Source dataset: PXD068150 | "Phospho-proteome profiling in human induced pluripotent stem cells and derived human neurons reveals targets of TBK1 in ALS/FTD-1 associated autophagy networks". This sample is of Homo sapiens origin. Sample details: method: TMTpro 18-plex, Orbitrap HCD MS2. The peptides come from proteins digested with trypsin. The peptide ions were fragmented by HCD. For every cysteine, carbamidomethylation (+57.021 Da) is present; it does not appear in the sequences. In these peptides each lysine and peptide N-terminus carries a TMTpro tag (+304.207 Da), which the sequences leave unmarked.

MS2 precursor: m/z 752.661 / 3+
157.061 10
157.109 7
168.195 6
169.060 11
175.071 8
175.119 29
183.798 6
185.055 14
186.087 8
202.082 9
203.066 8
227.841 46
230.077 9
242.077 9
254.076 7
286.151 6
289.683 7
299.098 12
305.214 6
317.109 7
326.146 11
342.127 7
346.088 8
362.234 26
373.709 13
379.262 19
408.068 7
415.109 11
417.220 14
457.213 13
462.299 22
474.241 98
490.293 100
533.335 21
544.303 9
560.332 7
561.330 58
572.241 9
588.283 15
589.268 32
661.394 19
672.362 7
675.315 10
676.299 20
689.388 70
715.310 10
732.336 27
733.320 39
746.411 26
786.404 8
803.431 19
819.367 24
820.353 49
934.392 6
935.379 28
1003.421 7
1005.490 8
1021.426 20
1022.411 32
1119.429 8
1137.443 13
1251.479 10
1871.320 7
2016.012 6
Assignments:
157.109  y1-H2O+
175.071  int(SD-CO)
175.119  y1+
185.055  int(SD-H2O)
186.087  int(QG)
202.082  int(GGS)
203.066  int(SD)
230.077  int(DN)
286.151  y2-NH3+
299.098  int(SDN-H2O)
305.214  whole tag
317.109  int(SDN)
362.234  b1+
417.220  y4+
457.213  y5-NH3+
462.299  a2+
474.241  y5+
490.293  b2+
533.335  a3+
544.303  b3-NH3+
561.330  b3+
572.241  y6-NH3+
589.268  y6+
661.394  a4+
672.362  b4-NH3+
676.299  y7+
689.388  b4+
715.310  y8-H2O+
733.320  y8+
746.411  b5+
786.404  b6-NH3+
803.431  b6+
820.353  y9+
935.379  y10+
1005.490  b8+
1022.411  y11+
1119.429  y12-H2O+
1137.443  y12+
1251.479  y13+
Best hit: GQAQGGSDNDSDSGSN(deam)GGGQR (99%)
Modified residues: deamidation on N16; Matched intensity: 74%; Backbone bonds with an ion: 17 of 20; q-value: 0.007; Source protein: RNA polymerase II-associated factor 1 homolog (PAF1, Q8N7H5); Location: 472-492